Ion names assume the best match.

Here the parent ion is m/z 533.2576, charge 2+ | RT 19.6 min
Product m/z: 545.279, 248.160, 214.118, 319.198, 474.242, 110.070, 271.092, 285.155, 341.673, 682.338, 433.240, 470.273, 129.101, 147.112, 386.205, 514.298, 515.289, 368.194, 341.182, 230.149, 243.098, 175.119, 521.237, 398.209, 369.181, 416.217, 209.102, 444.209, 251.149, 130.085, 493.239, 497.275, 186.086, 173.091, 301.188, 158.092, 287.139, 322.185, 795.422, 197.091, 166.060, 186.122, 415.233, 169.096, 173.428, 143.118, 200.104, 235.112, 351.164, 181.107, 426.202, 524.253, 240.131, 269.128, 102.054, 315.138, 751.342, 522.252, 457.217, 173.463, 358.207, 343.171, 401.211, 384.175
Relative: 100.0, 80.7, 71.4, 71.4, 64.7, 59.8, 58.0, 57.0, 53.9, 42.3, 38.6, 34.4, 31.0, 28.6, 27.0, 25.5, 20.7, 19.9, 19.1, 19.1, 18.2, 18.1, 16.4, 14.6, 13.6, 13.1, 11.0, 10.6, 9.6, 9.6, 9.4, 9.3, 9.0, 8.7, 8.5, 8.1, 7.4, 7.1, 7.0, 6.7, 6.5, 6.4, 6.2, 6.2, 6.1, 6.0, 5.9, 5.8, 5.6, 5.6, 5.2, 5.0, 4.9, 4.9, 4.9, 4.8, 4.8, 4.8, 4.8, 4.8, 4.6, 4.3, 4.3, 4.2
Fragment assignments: 175.119 y1, 474.242 y6, 545.279 y7, 682.338 y8, 341.673 y8^2, 795.422 y9, 271.092 b2, 384.175 b3, 521.237 b4, 158.092 y1-NH3, 343.171 y4-NH3, 457.217 y6-NH3, 243.098 a2, 493.239 a4, 524.253 parent-H2O^2, 186.086 internal AGG, 322.185 internal IHA, 102.054 immonium E, 110.070 immonium H
Assignment: (+26.02)-EDIHAGGGGAR, probability 90%
Monoisotopic mass: 1064.4999 Da | Error: +0.7 ppm | Intensity explained: 39% | Protein's organism: Mus musculus | Observed mass: 1064.501 Da | Order not fixed by the main ion series: E1-D2, G6-A10

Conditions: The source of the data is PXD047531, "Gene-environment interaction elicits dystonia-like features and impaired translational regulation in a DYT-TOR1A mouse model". Material from Mus musculus was analysed. Recorded for this sample: material: cerebral cortex; treatment: naive (no nerve injury); fraction: 5. Enzyme used for proteolysis: trypsin. MS2 spectra: HCD, acquired on Orbitrap Fusion.